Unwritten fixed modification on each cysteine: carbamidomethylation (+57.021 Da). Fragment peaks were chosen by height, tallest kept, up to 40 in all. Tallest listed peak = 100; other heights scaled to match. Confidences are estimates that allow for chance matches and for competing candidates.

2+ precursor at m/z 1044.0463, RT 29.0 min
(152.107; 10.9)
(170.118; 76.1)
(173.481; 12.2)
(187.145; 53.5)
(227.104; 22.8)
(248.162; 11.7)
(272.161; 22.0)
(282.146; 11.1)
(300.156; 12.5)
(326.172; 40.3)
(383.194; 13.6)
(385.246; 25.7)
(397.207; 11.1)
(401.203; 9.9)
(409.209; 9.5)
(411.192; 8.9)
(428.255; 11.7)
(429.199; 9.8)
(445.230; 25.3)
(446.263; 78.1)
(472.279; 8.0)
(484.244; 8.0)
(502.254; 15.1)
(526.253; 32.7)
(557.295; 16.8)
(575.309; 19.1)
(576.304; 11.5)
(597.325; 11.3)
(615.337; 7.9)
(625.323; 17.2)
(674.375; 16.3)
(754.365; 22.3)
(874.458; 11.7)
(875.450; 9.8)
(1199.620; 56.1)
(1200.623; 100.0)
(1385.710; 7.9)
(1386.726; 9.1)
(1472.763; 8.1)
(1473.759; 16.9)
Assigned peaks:
- 248.162: y2
- 282.146: EVA-H2O internal
- 300.156: EVA internal
- 326.172: VPE internal
- 383.194: EK(hib)G-H2O internal
- 385.246: K(hib)GL internal
- 397.207: PEVA internal
- 401.203: EK(hib)G internal
- 428.255: y4-H2O
- 429.199: EVAE internal
- 445.230: b3
- 446.263: y4
- 472.279: K(hib)GLS internal
- 484.244: b4-H2O
- 502.254: b4
- 526.253: PEVAE internal
- 557.295: y5-H2O
- 575.309: y5
- 597.325: b5-H2O
- 615.337: b5
- 625.323: PEVAEV internal
- 674.375: y6
- 874.458: y8
- 1199.620: y11
- 1385.710: y13
- 1386.726: y13 isotope
- 1472.763: y14
Leading candidate: TEK(hib)GLSSVPEVAEVEPTTK
How sure: 90%
Theoretical neutral mass: 2086.0681 Da; Mass error: +4.7 ppm; Intensity explained: 57%; Backbone bonds with an ion: 10 of 18; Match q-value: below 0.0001; Protein: Microtubule-associated protein 2 (Map2, P20357); Position in protein: 1017-1035

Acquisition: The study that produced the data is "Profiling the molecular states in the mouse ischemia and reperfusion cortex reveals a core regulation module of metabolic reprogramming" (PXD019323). Derived from Mus musculus. The enzyme used for digestion was trypsin. Setup: Q Exactive Plus, HCD.